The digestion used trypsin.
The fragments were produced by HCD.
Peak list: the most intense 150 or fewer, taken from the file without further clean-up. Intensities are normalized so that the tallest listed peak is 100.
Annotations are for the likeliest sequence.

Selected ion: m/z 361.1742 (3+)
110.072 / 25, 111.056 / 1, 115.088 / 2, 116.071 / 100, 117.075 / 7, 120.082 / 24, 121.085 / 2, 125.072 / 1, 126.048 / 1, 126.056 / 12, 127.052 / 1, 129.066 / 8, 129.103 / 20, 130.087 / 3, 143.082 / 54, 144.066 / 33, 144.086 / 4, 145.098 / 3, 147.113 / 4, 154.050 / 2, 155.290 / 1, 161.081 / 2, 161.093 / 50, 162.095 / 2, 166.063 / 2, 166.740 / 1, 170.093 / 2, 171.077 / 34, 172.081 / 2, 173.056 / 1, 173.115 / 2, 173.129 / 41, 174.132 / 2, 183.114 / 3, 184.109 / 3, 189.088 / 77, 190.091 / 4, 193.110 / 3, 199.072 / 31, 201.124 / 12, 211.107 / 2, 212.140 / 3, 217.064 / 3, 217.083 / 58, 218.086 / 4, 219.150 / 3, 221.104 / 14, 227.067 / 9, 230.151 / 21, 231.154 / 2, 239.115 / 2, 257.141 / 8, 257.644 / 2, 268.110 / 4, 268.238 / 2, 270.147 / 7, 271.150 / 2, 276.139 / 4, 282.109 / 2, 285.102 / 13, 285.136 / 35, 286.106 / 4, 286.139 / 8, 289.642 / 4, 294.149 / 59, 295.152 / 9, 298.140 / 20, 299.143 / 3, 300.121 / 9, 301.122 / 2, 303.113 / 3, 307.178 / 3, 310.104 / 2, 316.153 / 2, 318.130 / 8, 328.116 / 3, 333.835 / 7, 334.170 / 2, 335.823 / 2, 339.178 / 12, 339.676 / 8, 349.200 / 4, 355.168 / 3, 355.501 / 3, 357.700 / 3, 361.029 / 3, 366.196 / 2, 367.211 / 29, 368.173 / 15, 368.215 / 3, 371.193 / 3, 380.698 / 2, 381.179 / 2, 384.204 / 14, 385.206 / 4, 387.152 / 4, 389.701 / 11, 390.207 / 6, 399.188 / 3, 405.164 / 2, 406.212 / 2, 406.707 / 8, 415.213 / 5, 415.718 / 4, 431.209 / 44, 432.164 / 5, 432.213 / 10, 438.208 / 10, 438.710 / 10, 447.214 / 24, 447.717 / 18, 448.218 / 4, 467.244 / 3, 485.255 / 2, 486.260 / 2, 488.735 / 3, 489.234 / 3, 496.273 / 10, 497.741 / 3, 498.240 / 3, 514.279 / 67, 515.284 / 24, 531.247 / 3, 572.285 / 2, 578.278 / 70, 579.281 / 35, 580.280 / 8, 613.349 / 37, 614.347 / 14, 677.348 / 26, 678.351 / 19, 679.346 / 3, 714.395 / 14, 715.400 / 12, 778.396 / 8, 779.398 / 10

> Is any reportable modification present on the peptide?
Reportable modification: yes; oxidation on M8.

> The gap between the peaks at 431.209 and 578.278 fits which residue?
The interval measures 147.069 and matches phenylalanine (F), residue mass 147.068.

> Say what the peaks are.
imm H 110.072 | imm F 120.082 | imm F M+1 121.085 | y1-18 129.103 | y1-17 130.087 | y1 147.113 | a2 161.093 | a2 M+1 162.095 | b2-18 171.077 | b2-18 M+1 172.081 | b2 189.088 | b2 M+1 190.091 | y2-64 230.151 | y2-64 M+1 231.154 | y4-64^2+ 257.644 | y2-18 276.139 | y4^2+ 289.642 | y2 294.149 | y2 M+1 295.152 | internal-DTV-18 298.140 | internal-DTV-18 M+1 299.143 | internal-TDT-18 300.121 | internal-TDT-18 M+1 301.122 | y5-64^2+ 307.178 | internal-DTV 316.153 | internal-TDT 318.130 | y5^2+ 339.178 | y5^2+ M+1 339.676 | parent-18^3+ 355.168 | parent-17^3+ 355.501 | y6-64^2+ 357.700 | y3-64 367.211 | y3-64 M+1 368.215 | y6-18^2+ 380.698 | internal-VFH 384.204 | internal-VFH M+1 385.206 | b4-18 387.152 | y6^2+ 389.701 | b4 405.164 | y7-64^2+ 415.213 | y7-64^2+ M+1 415.718 | y3 431.209 | y3 M+1 432.213 | y7-18^2+ 438.208 | y7-18^2+ M+1 438.710 | y7^2+ 447.214 | y7^2+ M+1 447.717 | y7^2+ M+2 448.218 | internal-TVFH 485.255 | y8-18^2+ 488.735 | y8-18^2+ M+1 489.234 | y8^2+ 497.741 | y8^2+ M+1 498.240 | y4-64 514.279 | y4-64 M+1 515.284 | y4 578.278 | y4 M+1 579.281 | y4 M+2 580.280 | y5-64 613.349 | y5-64 M+1 614.347 | y5 677.348 | y5 M+1 678.351 | y6-64 714.395 | y6-64 M+1 715.400 | y6 778.396

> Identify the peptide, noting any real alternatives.
1. STDTVFHM[+15.9949]K (99%)

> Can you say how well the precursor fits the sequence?
Theoretical m/z 361.1709; mass error +9.0 ppm.